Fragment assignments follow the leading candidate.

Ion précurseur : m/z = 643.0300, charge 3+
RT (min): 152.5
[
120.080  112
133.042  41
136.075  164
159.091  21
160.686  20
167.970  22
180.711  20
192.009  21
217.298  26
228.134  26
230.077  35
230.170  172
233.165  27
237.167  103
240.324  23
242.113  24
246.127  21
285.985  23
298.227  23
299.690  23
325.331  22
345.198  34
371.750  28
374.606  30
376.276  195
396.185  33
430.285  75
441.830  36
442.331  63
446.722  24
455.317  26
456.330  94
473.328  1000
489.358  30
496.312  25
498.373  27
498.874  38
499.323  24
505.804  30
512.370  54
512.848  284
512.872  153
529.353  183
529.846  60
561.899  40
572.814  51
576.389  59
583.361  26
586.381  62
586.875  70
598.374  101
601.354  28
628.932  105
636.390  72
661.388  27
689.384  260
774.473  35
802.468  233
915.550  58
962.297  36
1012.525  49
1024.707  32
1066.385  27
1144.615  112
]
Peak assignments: 376.276 is y1; 473.328 is y2; 237.167 is y2++; 636.390 is y3; 1012.525 is y6; 430.285 is b2; 529.353 is b3; 689.384 is b4; 802.468 is b5; 915.550 is b6; 1144.615 is b8; 455.317 is y2-H2O; 661.388 is a4; 774.473 is a5; 228.134 is int LN; 230.077 is int ND; 120.080 is immonium F; 133.042 is immonium C(cam); 136.075 is immonium Y; 230.170 is tag ion
Shortlist:
1. (tmt)-SIVC(cam)ILNDFYPK(tmt), probability 0.99
Mods: a TMT 6/10/11-plex tag on the N-terminus, carbamidomethylation on C4 and a TMT 6/10/11-plex tag on K12
Molecular formula: C84[13C]8H145N17[15N]2O23S
Monoisotopic mass: 1926.0691 Da
Mass error: -0.5 ppm
Bond coverage: 9 of 11
Measured neutral mass: 1926.068 Da
Peptide ends: one end was not made by the enzyme

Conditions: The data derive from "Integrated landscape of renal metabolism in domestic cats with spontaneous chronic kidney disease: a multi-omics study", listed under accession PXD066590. The sample derives from Felis catus. Sample conditions: material: kidney medulla. Digestion of the proteins employed trypsin. The mass spectrometer was Orbitrap Fusion Lumos.